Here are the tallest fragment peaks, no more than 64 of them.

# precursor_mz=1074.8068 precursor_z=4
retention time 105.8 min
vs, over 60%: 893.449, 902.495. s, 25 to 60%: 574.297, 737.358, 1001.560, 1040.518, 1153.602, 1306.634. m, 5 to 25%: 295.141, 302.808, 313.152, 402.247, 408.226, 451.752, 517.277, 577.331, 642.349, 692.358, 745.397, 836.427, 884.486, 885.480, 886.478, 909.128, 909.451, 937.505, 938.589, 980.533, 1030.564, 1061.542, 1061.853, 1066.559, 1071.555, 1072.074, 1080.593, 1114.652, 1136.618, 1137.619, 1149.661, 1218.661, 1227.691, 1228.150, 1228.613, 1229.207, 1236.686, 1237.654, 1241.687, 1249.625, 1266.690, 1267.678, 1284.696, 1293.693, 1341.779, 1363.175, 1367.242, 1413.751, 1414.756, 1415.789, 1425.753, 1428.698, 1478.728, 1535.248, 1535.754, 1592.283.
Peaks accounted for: 577.331 = y5 | 692.358 = y6 +D | 902.495 = y8 +PL | 451.752 = y8 2+ | 1001.560 = y9 +V | 1114.652 = y10 +L | 1341.779 = y12 +NL | 1284.696 = y34 3+ | 1249.625 = b22 2+ | 1306.634 = b23 2+ +N | 1363.175 = b24 2+ +L | 909.128 = b24 3+ | 1428.698 = b25 2+ +M | 1535.248 = b27 2+ +VN | 1061.542 = b28 3+ +L | 884.486 = y8-H2O | 885.480 = y8-NH3 | 642.349 = internal PLDTSK | 886.478 = y8-NH3 iso1 | 1535.754 = b27 2+ iso1
Best candidate: STQQELVQHEESTVFSQAIHFANLMVNLLVPLDTSKNK (probable, 90%)
Modified residues: none; Theoretical neutral mass: 4295.1896 Da; Precursor error: +2.0 ppm; Source protein: Myotubularin-related protein 13 (Sbf2, E9PXF8); Location: 728-765; Observed mass: 4295.198 Da; Residues whose order the peaks leave open: S1-Q4, E5-A22, P31-L32, T34-K38

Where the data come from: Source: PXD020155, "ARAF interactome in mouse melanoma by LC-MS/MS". Sample species: Mus musculus. Proteolytic enzyme: trypsin. Run on Q Exactive HF-X, fragmented with HCD.